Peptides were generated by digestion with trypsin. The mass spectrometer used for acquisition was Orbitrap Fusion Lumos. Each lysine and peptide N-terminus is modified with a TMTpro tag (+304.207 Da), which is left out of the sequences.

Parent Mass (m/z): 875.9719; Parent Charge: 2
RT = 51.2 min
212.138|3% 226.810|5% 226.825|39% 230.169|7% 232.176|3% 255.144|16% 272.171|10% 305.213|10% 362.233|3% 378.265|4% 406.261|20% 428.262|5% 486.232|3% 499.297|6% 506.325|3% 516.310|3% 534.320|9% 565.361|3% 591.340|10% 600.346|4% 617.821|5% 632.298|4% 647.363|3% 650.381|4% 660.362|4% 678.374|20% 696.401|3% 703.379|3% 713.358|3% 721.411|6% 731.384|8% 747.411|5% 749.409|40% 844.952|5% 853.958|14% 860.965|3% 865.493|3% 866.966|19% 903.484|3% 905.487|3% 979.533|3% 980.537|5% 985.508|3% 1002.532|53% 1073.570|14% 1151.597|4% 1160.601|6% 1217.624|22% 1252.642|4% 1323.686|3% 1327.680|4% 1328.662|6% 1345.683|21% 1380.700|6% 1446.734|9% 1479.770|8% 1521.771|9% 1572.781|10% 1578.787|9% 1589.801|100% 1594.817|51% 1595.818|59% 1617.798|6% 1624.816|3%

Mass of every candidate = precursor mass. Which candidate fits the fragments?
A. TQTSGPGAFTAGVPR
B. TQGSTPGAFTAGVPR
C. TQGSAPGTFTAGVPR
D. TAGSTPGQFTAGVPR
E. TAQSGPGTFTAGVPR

The answer is C.

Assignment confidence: 0.99
Annotation: 1002.532 y10; 749.409 b5; 1217.624 y13; 1345.683 y14; 678.374 b4; 406.261 b1; 866.966 p-H2O^2; 255.144 y2-NH3; 1073.570 y11; 272.171 y2; 305.213 tag ion; 591.340 b3; 534.320 b2; 1479.770 b13; 1160.601 y12; 1380.700 b12; 499.297 y5; 721.411 a5; 1328.662 y14-NH3; 747.411 y7; 428.262 y4; 378.265 a1; 650.381 a4; 600.346 y6; 660.362 b4-H2O; 1151.597 b9; 1327.680 y14-H2O; 1252.642 b10; 506.325 a2; 985.508 y10-NH3; 905.487 y9; 1323.686 b11; 903.484 b7; 516.310 b2-H2O